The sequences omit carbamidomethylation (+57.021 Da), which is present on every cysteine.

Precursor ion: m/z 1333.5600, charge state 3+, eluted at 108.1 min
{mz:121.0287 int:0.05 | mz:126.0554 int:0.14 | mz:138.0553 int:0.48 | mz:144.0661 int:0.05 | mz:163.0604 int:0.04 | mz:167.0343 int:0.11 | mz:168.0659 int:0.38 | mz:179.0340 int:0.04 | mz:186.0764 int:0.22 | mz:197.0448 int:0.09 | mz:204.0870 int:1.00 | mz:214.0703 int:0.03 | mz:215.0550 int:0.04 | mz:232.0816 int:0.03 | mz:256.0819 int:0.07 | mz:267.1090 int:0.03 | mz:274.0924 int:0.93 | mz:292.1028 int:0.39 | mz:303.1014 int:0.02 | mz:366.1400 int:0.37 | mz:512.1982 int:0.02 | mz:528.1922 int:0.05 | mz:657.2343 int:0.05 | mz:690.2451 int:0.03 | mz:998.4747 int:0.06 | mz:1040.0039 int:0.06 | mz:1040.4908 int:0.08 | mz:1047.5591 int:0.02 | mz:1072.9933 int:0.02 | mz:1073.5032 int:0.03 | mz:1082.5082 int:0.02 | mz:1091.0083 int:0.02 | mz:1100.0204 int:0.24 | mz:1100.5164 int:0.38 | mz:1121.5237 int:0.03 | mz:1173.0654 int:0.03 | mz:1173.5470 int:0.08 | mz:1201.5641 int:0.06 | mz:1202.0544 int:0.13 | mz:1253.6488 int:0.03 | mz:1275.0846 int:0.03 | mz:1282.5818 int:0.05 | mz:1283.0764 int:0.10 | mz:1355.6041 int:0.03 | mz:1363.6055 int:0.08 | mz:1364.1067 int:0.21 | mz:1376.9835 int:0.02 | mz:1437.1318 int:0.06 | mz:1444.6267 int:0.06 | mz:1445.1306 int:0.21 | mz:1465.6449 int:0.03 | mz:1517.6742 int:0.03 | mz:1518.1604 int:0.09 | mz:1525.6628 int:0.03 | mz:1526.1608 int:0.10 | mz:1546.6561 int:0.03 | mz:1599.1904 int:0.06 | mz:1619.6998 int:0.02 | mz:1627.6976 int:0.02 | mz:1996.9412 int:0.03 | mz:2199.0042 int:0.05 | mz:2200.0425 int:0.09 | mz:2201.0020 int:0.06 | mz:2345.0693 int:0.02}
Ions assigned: nothing assigned
Best candidate: unidentified

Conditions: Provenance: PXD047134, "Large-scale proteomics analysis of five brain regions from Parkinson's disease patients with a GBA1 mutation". Sample: Homo sapiens. Sample details: material: brain tissue; clinical group: idiopathic Parkinson's disease. The digesting enzyme was trypsin. Note that the data were acquired on Q Exactive HF with HCD fragmentation.